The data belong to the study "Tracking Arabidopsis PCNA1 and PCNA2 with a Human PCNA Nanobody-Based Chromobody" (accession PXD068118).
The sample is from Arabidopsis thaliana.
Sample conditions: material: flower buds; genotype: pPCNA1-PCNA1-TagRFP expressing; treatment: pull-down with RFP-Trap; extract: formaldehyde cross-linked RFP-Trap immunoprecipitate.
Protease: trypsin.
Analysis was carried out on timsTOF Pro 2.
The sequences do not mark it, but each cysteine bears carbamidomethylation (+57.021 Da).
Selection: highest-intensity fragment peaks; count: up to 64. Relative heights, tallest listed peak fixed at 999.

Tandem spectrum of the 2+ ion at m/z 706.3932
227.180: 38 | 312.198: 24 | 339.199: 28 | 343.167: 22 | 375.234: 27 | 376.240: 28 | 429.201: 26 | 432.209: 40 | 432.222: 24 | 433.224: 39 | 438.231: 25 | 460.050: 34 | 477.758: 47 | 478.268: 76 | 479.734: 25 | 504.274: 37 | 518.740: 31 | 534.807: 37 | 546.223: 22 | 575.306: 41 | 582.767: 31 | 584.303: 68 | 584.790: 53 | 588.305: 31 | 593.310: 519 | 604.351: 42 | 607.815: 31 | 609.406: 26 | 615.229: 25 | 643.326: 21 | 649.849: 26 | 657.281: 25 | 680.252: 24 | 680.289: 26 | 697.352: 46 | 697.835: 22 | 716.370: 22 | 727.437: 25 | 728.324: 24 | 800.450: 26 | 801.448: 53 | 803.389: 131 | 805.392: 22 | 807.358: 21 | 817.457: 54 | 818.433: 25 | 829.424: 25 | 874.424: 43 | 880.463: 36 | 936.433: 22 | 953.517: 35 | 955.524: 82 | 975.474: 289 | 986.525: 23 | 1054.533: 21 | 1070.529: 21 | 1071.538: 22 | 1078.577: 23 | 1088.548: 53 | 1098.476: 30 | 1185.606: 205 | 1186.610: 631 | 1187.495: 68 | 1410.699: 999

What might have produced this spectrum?
LIPLTAEELEQR
Chance of being right: 0.99

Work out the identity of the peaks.
429.201 y7-NH3++
432.222 y3+
479.734 y8-NH3++
584.303 y10-H2O++
584.790 y10-NH3++
593.310 y10++
609.406 b6+
649.849 y11++
803.389 y6+
874.424 y7+
975.474 y8+
1070.529 y9-H2O+
1071.538 y9-NH3+
1088.548 y9+
1185.606 y10+